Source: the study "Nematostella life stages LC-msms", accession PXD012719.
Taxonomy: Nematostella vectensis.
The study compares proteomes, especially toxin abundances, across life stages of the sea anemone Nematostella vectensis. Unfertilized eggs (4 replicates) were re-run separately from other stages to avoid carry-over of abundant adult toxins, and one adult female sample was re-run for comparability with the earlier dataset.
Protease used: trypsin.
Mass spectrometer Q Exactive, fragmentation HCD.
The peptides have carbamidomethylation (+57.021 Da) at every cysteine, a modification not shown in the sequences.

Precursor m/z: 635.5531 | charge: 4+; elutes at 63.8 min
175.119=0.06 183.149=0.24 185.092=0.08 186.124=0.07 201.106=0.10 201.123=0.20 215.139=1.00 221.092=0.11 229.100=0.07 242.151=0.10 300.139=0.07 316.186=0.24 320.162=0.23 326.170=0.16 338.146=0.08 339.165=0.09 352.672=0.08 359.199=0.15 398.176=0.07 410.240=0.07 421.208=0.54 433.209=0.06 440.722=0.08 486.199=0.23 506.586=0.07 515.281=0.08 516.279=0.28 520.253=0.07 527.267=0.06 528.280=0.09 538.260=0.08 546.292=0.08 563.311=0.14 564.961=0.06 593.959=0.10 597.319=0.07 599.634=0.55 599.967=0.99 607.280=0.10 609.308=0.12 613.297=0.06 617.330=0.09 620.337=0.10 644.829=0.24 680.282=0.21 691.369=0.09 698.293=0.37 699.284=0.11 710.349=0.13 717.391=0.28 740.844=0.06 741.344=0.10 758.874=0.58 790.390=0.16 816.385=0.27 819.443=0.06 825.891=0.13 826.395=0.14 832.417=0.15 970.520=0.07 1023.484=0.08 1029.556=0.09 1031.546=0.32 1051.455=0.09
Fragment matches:
175.12  y1
300.14  internal PMA
326.17  internal PID
338.15  b3
398.18  b7 2+
410.24  y7 2+
486.20  internal CPID
516.28  y9 2+
520.25  b5-H2O
538.26  b5
546.29  y5-NH3
563.31  y5
609.31  y11 2+
644.83  y12 2+
680.28  b6-H2O
691.37  y6
698.29  b6
710.35  y13 2+
758.87  y14 2+
816.39  y15 2+
1031.55  y9
Top hit: EAHVTCPIDPMAADPDKQTTVSR (prob. 99%)
Chemical formula: C105H171N31O38S2 | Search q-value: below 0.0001 | Organism: Nematostella vectensis | Observed mass: 2538.183 Da